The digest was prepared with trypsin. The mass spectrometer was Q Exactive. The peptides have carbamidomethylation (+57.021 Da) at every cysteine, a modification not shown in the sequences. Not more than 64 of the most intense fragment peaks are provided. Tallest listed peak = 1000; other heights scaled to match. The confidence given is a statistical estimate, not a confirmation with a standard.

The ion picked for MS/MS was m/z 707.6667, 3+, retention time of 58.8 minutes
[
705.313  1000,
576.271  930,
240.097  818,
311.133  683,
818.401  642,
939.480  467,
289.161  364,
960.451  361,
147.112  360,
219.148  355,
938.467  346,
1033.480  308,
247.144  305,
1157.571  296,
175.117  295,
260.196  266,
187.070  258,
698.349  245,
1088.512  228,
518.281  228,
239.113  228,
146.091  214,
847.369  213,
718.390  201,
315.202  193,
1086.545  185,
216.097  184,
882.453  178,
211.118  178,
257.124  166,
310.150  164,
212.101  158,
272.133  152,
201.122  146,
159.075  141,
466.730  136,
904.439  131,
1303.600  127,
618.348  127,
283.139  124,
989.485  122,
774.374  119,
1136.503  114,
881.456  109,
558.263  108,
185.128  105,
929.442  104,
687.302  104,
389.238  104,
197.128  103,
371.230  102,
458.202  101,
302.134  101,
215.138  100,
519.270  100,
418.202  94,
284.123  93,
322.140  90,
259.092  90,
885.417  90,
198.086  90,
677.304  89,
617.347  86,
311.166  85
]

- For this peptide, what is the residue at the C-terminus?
  R, that is, arginine.

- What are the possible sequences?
  ADQNFRDLQSQLEGTENR
Confidence in the match: secure, 99%

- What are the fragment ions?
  {"y1 +R": 175.12, "y2 +N": 289.16, "y3 +E": 418.20, "y5 +GT": 576.27, "y6 +E": 705.31, "y7 +L": 818.40, "y9 +SQ": 1033.48, "b2 +AD": 187.07, "b7": 847.37, "b8 +L": 960.45, "b9 +Q": 1088.51, "b11 +SQ": 1303.60, "y2-NH3": 272.13, "y5-H2O": 558.26, "y6-H2O": 687.30, "a2": 159.08}

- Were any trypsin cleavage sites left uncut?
  No cut occurred after R6, so the count is 1.

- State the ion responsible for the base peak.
  The peak at m/z 705.313 belongs to y6, i.e. the last 6 residues (EGTENR), charge 1+.

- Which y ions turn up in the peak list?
  y1, y2, y3, y5, y6, y7 and y9.

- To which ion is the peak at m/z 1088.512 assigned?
  The signal at m/z 1088.512 corresponds to b9, namely the first 9 residues (ADQNFRDLQ), charge 1+.